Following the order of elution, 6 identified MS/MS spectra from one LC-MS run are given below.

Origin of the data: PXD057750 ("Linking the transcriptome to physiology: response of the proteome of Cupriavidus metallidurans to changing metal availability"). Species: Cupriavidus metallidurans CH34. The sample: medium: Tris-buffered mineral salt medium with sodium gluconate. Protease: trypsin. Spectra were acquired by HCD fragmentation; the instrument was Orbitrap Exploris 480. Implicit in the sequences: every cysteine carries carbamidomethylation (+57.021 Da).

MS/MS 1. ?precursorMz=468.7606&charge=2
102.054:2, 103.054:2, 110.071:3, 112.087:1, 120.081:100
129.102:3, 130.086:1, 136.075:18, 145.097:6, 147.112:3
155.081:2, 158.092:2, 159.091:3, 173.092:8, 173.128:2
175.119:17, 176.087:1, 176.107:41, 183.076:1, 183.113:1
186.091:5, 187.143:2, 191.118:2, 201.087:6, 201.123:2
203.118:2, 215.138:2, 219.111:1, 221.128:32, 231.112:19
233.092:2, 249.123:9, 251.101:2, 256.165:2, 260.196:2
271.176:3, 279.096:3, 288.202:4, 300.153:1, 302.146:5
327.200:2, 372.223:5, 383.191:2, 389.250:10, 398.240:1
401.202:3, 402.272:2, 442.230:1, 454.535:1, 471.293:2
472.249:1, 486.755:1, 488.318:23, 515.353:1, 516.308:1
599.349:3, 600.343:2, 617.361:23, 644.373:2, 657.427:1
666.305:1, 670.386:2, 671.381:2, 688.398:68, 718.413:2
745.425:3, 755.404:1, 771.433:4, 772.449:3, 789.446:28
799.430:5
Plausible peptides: {"FATTLIDR": "98%"}
Organism: Cupriavidus metallidurans
Order not shown by the fragments: L5-D7
Fragment ions:
  112.087 Imm-R-NH3
  120.081 Imm-F
  158.092 y_1-NH3
  175.119 y_1
  191.118 a_2
  219.111 b_2
  302.146 b_3-H2O
  516.308 y_4
  599.349 y_5-H2O
  600.343 y_5-NH3
  617.361 y_5
  718.413 y_6
  771.433 y_7-H2O
  789.446 y_7

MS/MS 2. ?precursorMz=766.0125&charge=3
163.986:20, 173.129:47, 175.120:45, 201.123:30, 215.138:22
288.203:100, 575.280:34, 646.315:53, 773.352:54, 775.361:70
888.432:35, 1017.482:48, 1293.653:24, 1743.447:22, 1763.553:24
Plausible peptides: {"VTGM[Oxidation]M[Oxidation]DQHAYLEIEAGDDIR": "90%"}
Organism: Cupriavidus metallidurans
Order not shown by the fragments: V1-T2, G3-A9, Y10-L11, G16-D18
Fragment ions:
  173.129 a_2
  175.120 y_1
  201.123 b_2
  288.203 y_2
  575.280 y_5
  646.315 y_6
  775.361 y_7
  888.432 y_8
  1017.482 y_9
  1293.653 y_11

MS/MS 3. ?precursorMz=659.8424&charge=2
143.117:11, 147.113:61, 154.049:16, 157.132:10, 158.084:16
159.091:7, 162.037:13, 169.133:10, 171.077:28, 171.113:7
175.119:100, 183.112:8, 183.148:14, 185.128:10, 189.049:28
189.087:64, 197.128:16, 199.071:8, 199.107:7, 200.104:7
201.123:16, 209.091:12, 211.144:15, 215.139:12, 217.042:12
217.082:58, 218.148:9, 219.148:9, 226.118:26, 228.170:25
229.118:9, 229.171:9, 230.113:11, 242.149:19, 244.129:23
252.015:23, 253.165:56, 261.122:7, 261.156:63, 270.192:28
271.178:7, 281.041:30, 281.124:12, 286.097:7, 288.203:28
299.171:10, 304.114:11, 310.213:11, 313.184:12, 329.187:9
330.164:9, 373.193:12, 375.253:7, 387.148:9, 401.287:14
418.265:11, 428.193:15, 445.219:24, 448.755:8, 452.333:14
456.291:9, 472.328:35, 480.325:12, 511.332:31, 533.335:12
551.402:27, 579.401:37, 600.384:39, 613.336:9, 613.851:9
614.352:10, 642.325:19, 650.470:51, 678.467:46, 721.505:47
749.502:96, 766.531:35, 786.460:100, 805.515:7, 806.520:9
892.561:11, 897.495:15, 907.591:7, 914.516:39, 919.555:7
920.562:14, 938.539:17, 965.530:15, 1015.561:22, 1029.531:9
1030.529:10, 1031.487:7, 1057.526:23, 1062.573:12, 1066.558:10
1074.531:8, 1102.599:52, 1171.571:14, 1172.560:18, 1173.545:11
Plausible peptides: {"SESTQWQAILR": "99%"}
Organism: Cupriavidus metallidurans
Order not shown by the fragments: S1-E2
Fragment ions:
  159.091 Imm-W
  175.119 y_1
  189.087 a_2
  199.071 b_2-H2O
  217.082 b_2
  270.192 y_2-H2O
  271.178 y_2-NH3
  288.203 y_2
  304.114 b_3
  313.184 int. QAI
  387.148 b_4-H2O
  401.287 y_3
  472.328 y_4
  600.384 y_5
  786.460 y_6
  897.495 y_7-NH3
  914.516 y_7
  1015.561 y_8
  1031.487 b_9
  1102.599 y_9

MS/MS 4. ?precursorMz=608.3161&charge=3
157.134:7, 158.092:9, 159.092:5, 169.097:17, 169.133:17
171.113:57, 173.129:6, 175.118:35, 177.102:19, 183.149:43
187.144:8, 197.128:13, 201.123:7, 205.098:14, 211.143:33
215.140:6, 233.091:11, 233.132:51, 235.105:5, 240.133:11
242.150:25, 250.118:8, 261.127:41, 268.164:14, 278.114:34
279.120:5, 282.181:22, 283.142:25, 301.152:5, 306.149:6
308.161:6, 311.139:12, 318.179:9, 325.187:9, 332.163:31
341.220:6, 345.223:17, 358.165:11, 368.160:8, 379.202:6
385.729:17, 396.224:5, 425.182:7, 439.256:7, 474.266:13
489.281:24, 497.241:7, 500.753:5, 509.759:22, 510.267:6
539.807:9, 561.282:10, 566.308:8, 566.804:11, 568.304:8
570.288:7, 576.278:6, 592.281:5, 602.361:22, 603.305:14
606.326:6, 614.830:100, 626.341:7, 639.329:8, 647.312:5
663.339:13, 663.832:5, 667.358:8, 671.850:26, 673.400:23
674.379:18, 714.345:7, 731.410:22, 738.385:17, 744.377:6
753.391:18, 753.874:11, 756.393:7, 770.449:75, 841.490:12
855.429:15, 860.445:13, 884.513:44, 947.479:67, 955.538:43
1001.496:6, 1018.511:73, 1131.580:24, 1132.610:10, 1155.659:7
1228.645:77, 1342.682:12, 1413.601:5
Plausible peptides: {"IGFYNPLASEKEEGLR": "99%"}
Organism: Cupriavidus metallidurans
Order not shown by the fragments: G14-L15
Fragment ions:
  158.092 y_1-NH3
  171.113 b_2
  175.118 y_1
  282.181 int. PLA
  318.179 b_3
  325.187 int. NPL
  345.223 y_3
  368.160 int. GFY
  396.224 int. NPLA
  425.182 int. FYN
  474.266 y_4
  500.753 y_9-H2O^2
  509.759 y_9^2
  566.308 y_10^2
  566.804 y_10^2 isotope
  603.305 y_5
  606.326 y_11-NH3^2
  614.830 y_11^2
  663.339 y_12-NH3^2
  671.850 y_12^2
  731.410 y_6
  744.377 y_13-H2O^2
  753.391 y_13^2
  855.429 y_15^2
  860.445 y_7
  947.479 y_8
  1001.496 y_9-NH3
  1018.511 y_9
  1131.580 y_10
  1228.645 y_11
  1342.682 y_12

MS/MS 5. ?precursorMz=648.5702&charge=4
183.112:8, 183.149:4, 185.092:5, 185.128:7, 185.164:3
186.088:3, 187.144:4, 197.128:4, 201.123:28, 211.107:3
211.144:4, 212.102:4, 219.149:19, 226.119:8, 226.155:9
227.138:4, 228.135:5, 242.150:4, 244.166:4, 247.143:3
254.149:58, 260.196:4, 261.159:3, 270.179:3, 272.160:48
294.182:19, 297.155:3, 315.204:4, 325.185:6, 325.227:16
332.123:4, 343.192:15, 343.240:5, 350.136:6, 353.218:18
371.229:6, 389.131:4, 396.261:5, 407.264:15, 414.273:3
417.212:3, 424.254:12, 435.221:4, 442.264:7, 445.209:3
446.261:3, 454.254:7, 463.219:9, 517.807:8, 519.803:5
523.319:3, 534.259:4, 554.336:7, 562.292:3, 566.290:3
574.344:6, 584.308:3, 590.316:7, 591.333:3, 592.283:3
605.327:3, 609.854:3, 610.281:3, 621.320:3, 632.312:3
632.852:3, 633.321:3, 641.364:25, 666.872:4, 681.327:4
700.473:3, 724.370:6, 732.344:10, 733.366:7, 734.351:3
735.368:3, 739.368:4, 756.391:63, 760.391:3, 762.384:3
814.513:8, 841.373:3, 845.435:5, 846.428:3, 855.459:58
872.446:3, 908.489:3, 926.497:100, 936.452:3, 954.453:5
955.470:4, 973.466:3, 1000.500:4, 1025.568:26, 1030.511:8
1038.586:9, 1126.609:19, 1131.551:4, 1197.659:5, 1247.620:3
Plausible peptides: {"FVDDLRPDELM[Oxidation]LTGQIYDHAAR": "90%"}
Organism: Cupriavidus metallidurans
Order not shown by the fragments: F1-V2, D3-L12, Y17-D18, H19-R22
Fragment ions:
  219.149 a_2
  247.143 b_2
  454.254 y_4
  566.290 y_10^2
  592.283 b_10-NH3^2
  732.344 y_6
  845.435 y_7
  955.470 y_8-H2O
  973.466 y_8
  1030.511 y_9
  1131.551 y_10

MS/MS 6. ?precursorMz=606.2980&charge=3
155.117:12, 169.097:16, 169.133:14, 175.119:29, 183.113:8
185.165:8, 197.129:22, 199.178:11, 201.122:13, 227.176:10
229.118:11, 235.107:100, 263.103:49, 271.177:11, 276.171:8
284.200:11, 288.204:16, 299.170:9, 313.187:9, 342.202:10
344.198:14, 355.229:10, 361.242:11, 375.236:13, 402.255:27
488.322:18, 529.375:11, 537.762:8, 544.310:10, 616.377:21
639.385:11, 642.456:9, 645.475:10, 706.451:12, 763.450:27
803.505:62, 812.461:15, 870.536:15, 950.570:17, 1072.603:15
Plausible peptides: {"M[Oxidation]ESYVADELFQLVTR": "90%"}
Organism: Cupriavidus metallidurans
Order not shown by the fragments: M1-L9
Fragment ions:
  175.119 y_1
  276.171 y_2
  375.236 y_3
  488.322 y_4
  616.377 y_5
  763.450 y_6